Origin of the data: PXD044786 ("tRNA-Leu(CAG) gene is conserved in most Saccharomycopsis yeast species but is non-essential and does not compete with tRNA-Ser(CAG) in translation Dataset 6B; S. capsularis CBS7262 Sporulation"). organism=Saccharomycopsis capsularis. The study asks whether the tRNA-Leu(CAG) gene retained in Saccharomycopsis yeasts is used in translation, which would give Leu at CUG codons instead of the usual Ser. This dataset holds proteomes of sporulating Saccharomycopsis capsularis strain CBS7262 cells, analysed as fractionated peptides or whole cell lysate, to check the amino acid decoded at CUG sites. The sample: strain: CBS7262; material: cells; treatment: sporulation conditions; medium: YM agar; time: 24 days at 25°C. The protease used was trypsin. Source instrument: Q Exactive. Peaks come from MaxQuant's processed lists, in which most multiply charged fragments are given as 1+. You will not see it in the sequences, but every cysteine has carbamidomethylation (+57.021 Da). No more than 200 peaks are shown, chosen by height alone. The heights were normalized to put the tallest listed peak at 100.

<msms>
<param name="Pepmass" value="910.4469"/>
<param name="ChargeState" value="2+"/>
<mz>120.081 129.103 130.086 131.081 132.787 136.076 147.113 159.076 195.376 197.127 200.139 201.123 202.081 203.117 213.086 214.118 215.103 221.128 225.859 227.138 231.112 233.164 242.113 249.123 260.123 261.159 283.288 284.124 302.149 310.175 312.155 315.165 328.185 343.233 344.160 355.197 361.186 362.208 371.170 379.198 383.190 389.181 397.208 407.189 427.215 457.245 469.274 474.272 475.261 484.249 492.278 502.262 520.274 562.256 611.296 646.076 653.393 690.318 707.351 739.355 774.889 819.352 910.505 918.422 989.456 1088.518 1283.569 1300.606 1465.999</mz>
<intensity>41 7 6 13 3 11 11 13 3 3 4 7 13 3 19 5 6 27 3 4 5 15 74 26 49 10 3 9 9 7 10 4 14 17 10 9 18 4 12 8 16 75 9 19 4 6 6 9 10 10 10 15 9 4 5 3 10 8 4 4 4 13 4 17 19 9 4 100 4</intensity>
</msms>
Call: SATFLPDVAVEQNWDK
Assignment confidence: firm, 99%
Alternative assignments: nothing close
PTMs: none; Chemical formula: C82H122N20O27; Monoisotopic mass: 1818.8788 Da; Explained intensity: 72%; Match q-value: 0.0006; Neutral mass: 1818.879 Da
Fragment annotation:
- imm F, 120.081
- y1-H2O, 129.103
- y1-NH3, 130.086
- a2, 131.081
- y1, 147.113
- b2, 159.076
- int. PD, 213.086
- int. DV, 215.103
- int. TF-CO, 221.128
- int. TF-H2O, 231.112
- int. FL-CO, 233.164
- b3-H2O, 242.113
- int. TF, 249.123
- b3, 260.123
- int. FL, 261.159
- int. PDV, 312.155
- a4, 379.198
- int. PDVA, 383.190
- b4-H2O, 389.181
- b4, 407.189
- a5, 492.278
- b5-H2O, 502.262
- b5, 520.274
- y4, 562.256
- int. PDVAVE, 611.296
- y5, 690.318
- y12 2+, 707.351
- y6, 819.352
- y7, 918.422
- y8, 989.456
- y9, 1088.518
- y11-NH3, 1283.569
- y11, 1300.606